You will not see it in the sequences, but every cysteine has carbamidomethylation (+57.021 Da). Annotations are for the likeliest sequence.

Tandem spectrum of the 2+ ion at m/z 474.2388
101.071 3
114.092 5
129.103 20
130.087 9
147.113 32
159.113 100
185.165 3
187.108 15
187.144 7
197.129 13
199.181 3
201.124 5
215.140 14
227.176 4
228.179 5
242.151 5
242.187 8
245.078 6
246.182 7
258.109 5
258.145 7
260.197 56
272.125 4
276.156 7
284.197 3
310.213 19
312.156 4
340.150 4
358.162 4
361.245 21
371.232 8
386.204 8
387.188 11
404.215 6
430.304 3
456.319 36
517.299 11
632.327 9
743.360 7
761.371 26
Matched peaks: 159.11 is a2, 147.11 is y1, 761.37 is y6, 129.10 is y1-18, 187.11 is b2, 387.19 is y3-17, 517.30 is y4, 632.33 is y5, 130.09 is y1-17, 386.20 is y3-18, 276.16 is y2, 258.15 is y2-18, 743.36 is y6-18, 404.22 is y3, 245.08 is int(ED), 258.11 is int(QE), 242.15 is int(IQ), 340.15 is int(EDI-18), 358.16 is int(EDI), 101.07 is imm Q
Best hit: SVEDIQEK
Confidence in the match: confident
PTMs: none; Chemical formula: C39H66N10O17; Calculated mass: 946.4607 Da; Backbone bonds with an ion: 6 of 7; Order taken from the database: S1-V2

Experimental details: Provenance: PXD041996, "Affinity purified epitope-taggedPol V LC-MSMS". The sample was sourced from Arabidopsis thaliana. The sample: strain: T87 cell line; material: cultured cells; genotype: stably expressing 3xFLAG-10xHis-NRPE1 and GFP; extract: anti-FLAG affinity purified Pol V complex; medium: JPL3 medium. Protein digestion was performed with trypsin. Instrument: Q Exactive, HCD.